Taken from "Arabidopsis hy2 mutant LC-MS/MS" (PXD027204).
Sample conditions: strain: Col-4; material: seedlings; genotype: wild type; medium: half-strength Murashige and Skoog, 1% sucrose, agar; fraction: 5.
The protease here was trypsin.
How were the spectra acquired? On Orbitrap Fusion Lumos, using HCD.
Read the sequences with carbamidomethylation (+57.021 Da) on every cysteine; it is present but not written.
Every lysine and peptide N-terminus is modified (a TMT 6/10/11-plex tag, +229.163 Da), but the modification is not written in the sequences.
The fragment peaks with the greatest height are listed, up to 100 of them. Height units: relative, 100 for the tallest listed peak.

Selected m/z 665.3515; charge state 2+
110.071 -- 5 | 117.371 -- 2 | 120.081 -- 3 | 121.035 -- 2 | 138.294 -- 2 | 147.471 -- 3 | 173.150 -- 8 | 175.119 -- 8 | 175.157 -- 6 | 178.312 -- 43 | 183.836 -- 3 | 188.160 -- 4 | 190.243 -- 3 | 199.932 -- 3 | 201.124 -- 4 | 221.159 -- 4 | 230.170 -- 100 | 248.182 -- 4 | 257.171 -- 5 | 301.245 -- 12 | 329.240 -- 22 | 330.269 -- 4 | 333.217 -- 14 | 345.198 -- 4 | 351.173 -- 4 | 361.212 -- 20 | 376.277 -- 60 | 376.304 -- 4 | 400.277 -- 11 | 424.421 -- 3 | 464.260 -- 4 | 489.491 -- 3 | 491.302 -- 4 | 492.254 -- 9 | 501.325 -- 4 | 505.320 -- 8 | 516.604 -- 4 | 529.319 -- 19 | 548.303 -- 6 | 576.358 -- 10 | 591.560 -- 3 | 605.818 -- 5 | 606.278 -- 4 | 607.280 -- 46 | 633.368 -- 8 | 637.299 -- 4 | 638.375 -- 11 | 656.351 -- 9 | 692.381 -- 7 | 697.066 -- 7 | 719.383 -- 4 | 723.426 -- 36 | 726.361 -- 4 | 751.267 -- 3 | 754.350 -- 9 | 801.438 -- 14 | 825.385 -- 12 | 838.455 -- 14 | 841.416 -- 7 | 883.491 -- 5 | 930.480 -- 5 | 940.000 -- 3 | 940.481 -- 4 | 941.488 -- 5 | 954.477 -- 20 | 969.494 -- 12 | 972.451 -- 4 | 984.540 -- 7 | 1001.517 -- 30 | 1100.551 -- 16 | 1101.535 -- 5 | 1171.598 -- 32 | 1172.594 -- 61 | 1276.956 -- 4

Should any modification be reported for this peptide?
No modification to report.

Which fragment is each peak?
120.08 immonium F | 230.17 cleaved tag | 333.22 a1 | 361.21 b1 | 376.28 y1 | 464.26 a2 | 492.25 b2 | 505.32 y2 | 576.36 y3 | 607.28 b3 | 656.35 prec-H2O 2+ | 723.43 y4 | 754.35 b4 | 825.39 b5 | 838.46 y5 | 969.49 y6

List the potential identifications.
MMDFAEK
Probability correct: 99%
Further peaks fit a co-eluting peptide: VAEYFDK (2+), giving 400.28 b2 | 491.30 y2 | 529.32 b3 | 638.38 y3 | 692.38 b4 | 801.44 y4 | 930.48 y5 | 954.48 b6 | 1001.52 y6